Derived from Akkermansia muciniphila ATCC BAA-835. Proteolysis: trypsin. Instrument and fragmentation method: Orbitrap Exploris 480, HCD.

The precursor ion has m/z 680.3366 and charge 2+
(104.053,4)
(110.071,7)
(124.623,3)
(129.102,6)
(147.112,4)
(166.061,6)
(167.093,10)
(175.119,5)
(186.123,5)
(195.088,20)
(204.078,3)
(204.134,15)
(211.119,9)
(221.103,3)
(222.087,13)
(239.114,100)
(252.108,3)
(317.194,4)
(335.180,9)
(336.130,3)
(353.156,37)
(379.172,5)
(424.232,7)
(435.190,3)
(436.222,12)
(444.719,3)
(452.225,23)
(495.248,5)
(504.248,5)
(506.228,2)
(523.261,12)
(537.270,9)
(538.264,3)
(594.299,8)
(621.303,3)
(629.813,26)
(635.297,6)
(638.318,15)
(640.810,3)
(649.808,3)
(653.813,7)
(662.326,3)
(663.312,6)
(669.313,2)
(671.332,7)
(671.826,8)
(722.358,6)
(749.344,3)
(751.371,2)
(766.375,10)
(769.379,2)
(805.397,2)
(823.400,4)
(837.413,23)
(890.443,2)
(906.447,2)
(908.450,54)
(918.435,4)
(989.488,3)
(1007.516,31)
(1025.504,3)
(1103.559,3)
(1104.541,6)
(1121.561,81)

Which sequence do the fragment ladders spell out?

The precursor, m/z 680.3366 with charge state 2+, has neutral mass 1358.659 Da.

With water plus a proton (19.018) as the starting point, the y ladder from the C-terminus reads:
y1 147.112: +128.094 = K
y2 204.134: +57.022 = G
y4 436.222: +232.088 = perhaps M + T (order unknown)
y5 537.270: +101.048 = T
y6 638.318: +101.048 = T
y7 766.375: +128.057 = Q
y8 837.413: +71.038 = A
y9 908.450: +71.037 = A
y10 1007.516: +99.066 = V
y11 1121.561: +114.045 = N
Going from the last y ion to the whole peptide (MH+): 238.10 = perhaps H + T (order unknown)

b fragments, read from the N-terminus, starting with one proton (1.007):
b2 239.114: +238.107 = perhaps H + T (order unknown)
b3 353.156: +114.042 = N
b4 452.225: +99.069 = V
b5 523.261: +71.036 = A
b6 594.299: +71.038 = A
b7 722.358: +128.059 = Q
b8 823.400: +101.042 = T
b10 1025.504: +202.104 = a gap consistent with T + T
Last b ion to MH+ minus water: 316.15 = an unread stretch

The complement of y 436.222 lies 101.05 from b 1025.504: T
The complement of y 204.134 lies 131.04 from b 1025.504: M

That gives {238.107}NVAAQTTTMGK; these steps do not settle the rest.

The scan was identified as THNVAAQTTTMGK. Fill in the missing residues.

238.107 = TH (calculated 238.107)
Whole peptide: calculated 1358.661 Da, measured 1358.659.

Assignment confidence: near certain
Interpreted peaks: 104.053 = imm. M, 110.071 = imm. H, 129.102 = y1-H2O+, 147.112 = y1+, 186.123 = y2-H2O+, 204.134 = y2+, 211.119 = a2+, 221.103 = b2-H2O+, 239.114 = b2+, 252.108 = int HN, 336.130 = b3-NH3+, 353.156 = b3+, 424.232 = a4+, 435.190 = int TTTM, 436.222 = y4+, 452.225 = b4+, 504.248 = b10-H2O++, 523.261 = b5+, 537.270 = y5+, 594.299 = b6+, 629.813 = y12++, 638.318 = y6+, 671.332 = prec-H2O++, 671.826 = prec-NH3++, 722.358 = b7+, 749.344 = y7-NH3+, 766.375 = y7+, 805.397 = b8-H2O+, 823.400 = b8+, 837.413 = y8+, 890.443 = y9-H2O+, 906.447 = b9-H2O+, 908.450 = y9+, 1007.516 = y10+, 1025.504 = b10+, 1103.559 = y11-H2O+, 1104.541 = y11-NH3+, 1121.561 = y11+